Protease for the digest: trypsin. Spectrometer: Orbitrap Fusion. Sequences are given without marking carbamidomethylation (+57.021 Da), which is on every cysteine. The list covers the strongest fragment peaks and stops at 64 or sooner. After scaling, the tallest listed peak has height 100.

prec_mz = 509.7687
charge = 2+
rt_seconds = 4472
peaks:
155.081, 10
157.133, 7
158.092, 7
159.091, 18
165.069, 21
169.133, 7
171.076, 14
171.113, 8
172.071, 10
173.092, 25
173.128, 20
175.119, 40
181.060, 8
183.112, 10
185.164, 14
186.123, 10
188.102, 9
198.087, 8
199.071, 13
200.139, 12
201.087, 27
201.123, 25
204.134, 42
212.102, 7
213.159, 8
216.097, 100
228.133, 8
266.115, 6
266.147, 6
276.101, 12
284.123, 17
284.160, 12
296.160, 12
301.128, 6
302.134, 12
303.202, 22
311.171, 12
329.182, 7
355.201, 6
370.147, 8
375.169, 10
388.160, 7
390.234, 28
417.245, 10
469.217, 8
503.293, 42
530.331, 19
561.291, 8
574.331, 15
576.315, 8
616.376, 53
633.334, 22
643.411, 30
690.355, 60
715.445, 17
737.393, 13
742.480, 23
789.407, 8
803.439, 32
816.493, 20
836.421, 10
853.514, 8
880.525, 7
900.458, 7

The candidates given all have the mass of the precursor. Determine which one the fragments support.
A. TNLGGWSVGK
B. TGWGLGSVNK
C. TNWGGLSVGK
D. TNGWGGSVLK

Choice A (TNLGGWSVGK). Matched fragment ions of the b and y series: 9 for A, 0 for B, 5 for C and 2 for D.

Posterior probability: 99%
Annotated peaks: Imm-W at 159.091, y2-H2O at 186.123, a2 at 188.102, b2-H2O at 198.087, b2-NH3 at 199.071, y2 at 204.134, b2 at 216.097, LGG internal at 228.133, GGW internal at 301.128, y3 at 303.202, b3-H2O at 311.171, b3 at 329.182, GGWS internal at 388.160, y4 at 390.234, y5 at 576.315, y6 at 633.334, y7 at 690.355, y8 at 803.439, y9-NH3 at 900.458
Looks chimeric with: M[Oxidation]QVILLER, 2+, precursor 509.29. Ions: y1 at 175.119, b2 at 276.101, b3 at 375.169, y3 at 417.245, y4 at 530.331, y5 at 643.411, y6 at 742.480